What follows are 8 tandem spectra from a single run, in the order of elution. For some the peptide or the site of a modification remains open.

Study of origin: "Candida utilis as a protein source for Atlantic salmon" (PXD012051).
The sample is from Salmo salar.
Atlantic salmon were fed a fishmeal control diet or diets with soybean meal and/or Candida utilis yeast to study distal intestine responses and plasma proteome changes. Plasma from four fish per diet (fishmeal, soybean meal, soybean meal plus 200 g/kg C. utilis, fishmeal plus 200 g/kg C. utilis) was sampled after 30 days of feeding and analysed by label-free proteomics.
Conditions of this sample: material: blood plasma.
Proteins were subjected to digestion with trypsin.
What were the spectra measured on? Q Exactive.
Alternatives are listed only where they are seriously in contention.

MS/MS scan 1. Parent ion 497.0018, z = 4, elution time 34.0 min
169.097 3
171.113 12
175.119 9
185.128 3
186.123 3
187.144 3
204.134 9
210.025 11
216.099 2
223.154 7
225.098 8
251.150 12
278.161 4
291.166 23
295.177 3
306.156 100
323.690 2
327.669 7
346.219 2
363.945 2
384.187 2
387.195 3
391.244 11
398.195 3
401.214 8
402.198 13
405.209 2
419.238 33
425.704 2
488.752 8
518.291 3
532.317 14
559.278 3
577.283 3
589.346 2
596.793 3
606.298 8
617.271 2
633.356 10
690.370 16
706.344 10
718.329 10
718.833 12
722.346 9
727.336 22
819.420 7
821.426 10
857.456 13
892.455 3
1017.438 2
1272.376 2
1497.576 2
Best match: [+26.0157]-AAHLLGGETDHSHTLQSGK
Estimated probability: 90%
Calculated monoisotopic mass: 1983.9763 Da; Mass error: +0.9 ppm
Peak identities: y2 +GK 204.134, y3 +S 291.166, y6 +TLQ 633.356, y8 +SH 857.456, y17+++ 606.298, b2 +[+26.0157]-AA 169.097, b3 +H 306.156, b4 +L 419.238, b5 +L 532.317, b6 +G 589.346, b6++ 295.177, b7++ +G 323.690, b14++ 727.336, y2-H2O 186.123, y4-H2O 401.214, y4-NH3 402.198, y9-H2O++ 488.752, y11-H2O++ 596.793, y14-NH3++ 718.833, b14-H2O++ 718.329, a3 278.161, a4 391.244, int LG 171.113, int QS 216.099, int HL-CO 223.154, int HS 225.098, int HL 251.150

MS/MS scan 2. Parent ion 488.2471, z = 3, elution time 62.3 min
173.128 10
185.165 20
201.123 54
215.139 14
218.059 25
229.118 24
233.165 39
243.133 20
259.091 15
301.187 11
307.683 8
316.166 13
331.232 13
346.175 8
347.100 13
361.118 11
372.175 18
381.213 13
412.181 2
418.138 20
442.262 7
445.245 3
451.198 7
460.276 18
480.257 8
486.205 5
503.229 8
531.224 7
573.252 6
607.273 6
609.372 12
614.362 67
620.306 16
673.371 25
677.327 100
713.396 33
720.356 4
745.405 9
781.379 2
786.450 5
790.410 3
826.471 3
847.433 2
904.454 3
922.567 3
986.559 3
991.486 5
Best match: IEEVSGGLGC[+57.0215]EALK at M+1
Estimated probability: 99%
Calculated monoisotopic mass: 1460.7181 Da
Peak identities: y3 +ALK 331.232, y4 +E 460.276, y5 +C[+57.0215] 620.306, y6 +G 677.327, y7 +L 790.410, y8 +G 847.433, y9 +G 904.454, y10 +S 991.486, b2 +IE 243.133, b3 +E 372.175, y4-H2O 442.262, a2 215.139, int GC[+57.0215]E 347.100, int C[+57.0215]EA 361.118, int GC[+57.0215]EA 418.138

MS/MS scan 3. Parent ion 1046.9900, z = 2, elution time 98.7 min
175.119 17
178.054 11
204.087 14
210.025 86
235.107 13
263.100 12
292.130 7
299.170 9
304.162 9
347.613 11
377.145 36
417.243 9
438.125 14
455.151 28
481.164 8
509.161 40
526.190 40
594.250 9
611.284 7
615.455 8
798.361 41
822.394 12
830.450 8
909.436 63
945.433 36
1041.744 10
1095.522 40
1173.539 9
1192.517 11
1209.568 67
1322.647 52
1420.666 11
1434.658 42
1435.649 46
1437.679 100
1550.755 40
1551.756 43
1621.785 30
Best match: GDANNAIDLNWSNQYLER
Estimated probability: 99%
Calculated monoisotopic mass: 2091.9610 Da; Mass error: +2.1 ppm; Termini: one end was not made by the enzyme
Peak identities: y1 +R 175.119, y2 +E 304.162, y3 +L 417.243, y6 +NQY 822.394, y7 +S 909.436, y8 +W 1095.522, y9 +N 1209.568, y10 +L 1322.647, y11 +D 1437.679, y12 +I 1550.755, y13 +A 1621.785, y9-NH3 1192.517, y11-NH3 1420.666, b5-NH3 455.151, b6-NH3 526.190, int QY 292.130, int NAI 299.170, y12 M+1 1551.756

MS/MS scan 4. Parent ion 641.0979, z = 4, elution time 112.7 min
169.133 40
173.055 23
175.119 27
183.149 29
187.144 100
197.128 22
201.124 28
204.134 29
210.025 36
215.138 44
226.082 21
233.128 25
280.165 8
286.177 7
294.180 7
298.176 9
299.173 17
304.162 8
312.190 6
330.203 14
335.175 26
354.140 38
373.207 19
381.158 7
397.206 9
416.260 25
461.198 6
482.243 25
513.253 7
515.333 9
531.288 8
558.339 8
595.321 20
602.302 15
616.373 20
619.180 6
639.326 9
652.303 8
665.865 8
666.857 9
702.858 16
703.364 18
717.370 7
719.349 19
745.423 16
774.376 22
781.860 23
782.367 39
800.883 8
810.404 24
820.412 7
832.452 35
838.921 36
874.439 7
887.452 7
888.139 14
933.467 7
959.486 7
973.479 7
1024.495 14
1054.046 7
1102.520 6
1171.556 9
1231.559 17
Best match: IQGIVDVTKDMIASGSLSETVIQR at M+1
Estimated probability: 90%
Calculated monoisotopic mass: 2559.3578 Da
Peak identities: y1 +R 175.119, y3 +IQ 416.260, y4 +V 515.333, y5 +T 616.373, y6 +E 745.423, y6++ 373.207, y7 +S 832.452, b3 +IQG 299.173, y18-NH3++ 959.486

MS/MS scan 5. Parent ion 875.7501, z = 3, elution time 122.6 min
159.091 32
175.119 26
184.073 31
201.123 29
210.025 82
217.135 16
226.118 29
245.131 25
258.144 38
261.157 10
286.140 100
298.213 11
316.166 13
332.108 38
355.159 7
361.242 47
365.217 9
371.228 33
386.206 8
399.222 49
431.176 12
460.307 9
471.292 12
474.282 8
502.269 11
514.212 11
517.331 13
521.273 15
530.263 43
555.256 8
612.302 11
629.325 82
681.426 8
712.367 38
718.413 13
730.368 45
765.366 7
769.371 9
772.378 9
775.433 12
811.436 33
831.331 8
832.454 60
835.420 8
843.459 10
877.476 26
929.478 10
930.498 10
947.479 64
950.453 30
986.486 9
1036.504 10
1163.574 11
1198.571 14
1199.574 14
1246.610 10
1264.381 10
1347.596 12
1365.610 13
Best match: N[+0.9840]GLLMVTVTDDVSDSEDGGSNGVTLK at M+1
Estimated probability: 90%
Calculated monoisotopic mass: 2623.2171 Da
Peak identities: y3 +TLK 361.242, y4 +V 460.307, y5 +G 517.331, y7 +SN 718.413, y8 +G 775.433, y9 +G 832.454, y10 +D 947.479, y12 +SE 1163.574, y14 +SD 1365.610, b3 +N[+0.9840]GL 286.140, b4 +L 399.222, b5 +M 530.263, b6 +V 629.325, b7 +T 730.368, b9 +VT 930.498, y10-H2O 929.478, y14-H2O 1347.596, y25-NH3++ 1246.610, b6-NH3 612.302, b7-H2O 712.367, b8-H2O 811.436, a3 258.144, a4 371.228, a5 502.269, int VT 201.123, int LM-CO 217.135, int LM 245.131, int TDD 332.108, int VTDD 431.176

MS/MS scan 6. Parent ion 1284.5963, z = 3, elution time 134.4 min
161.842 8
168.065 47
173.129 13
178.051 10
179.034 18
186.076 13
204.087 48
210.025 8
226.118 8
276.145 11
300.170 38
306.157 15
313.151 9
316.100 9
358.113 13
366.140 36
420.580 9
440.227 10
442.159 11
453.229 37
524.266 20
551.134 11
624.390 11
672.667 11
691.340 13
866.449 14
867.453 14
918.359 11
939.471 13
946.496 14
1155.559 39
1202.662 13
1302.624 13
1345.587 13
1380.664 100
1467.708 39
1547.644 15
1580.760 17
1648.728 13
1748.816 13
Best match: HVWFGETINGGTEFAYNDETLSPQSMATQLAFMR at M+3
Estimated probability: 40%
Close rivals: HVWFGETIN[+0.9840]GGTEFAYNDETLSPQSMATQLAFMR at M+2 - 15%
The 1 Da shift has two readings: isotope or deamidation.
Peak identities (first sequence): y2 +MR 306.157, y3 +F 453.229, y4 +A 524.266, y7 +TQL 866.449, y10 +SMA 1155.559, y12 +PQ 1380.664, y13 +S 1467.708, int SPQ 313.151, y7 M+1 867.453

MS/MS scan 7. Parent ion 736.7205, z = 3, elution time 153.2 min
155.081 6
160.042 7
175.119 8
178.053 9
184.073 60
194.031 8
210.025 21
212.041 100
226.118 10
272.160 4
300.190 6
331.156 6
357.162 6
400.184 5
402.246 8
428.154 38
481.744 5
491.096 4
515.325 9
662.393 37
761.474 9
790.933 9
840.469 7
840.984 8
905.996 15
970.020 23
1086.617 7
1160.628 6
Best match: GDPGAMVSLVVVDNAVFLLNR with a sodium ion in place of a proton (+21.982 Da); the site is not settled
Estimated probability: 40%
Peak identities: y1 +R 175.119, y3 +LN 402.246, y4 +L 515.325, y5 +F 662.393, y6 +V 761.474, y14++ 790.933, y15++ +V 840.469, y16++ +M 905.996, y18++ +GA 970.020, int PGA 226.118, int VSL 300.190

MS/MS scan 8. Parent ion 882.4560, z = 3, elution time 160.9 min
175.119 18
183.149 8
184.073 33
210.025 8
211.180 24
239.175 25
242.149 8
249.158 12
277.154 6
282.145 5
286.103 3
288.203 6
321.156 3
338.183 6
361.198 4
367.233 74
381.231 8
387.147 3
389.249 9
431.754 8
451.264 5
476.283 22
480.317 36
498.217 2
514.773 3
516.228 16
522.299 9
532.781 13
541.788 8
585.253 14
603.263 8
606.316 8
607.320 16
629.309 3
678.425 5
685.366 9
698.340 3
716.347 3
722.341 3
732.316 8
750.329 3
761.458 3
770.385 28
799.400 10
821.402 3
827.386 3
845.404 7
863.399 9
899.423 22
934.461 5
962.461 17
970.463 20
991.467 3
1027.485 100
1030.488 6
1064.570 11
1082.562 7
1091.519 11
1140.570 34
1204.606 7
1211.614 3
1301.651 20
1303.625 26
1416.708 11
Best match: [+26.0157]-LVQLPTTTDSFLYLGAEYMSTIR
Estimated probability: 90%
Calculated monoisotopic mass: 2644.3458 Da; Mass error: +0.1 ppm
Peak identities: y1 +R 175.119, y2 +I 288.203, y3 +T 389.249, y4 +S 476.283, y5 +M 607.320, y6 +Y 770.385, y7 +E 899.423, y8 +A 970.463, y9 +G 1027.485, y10 +L 1140.570, y11 +Y 1303.625, y12 +L 1416.708, b2 +[+26.0157]-LV 239.175, b3 +Q 367.233, b4 +L 480.317, b6 +PT 678.425, b10 1082.562, b7-H2O 761.458, b10-H2O 1064.570, b11-H2O 1211.614, a2 211.180, int QL 242.149, int LY-CO 249.158, int LY 277.154, int PTTTD 516.228, int PTTTDS 603.263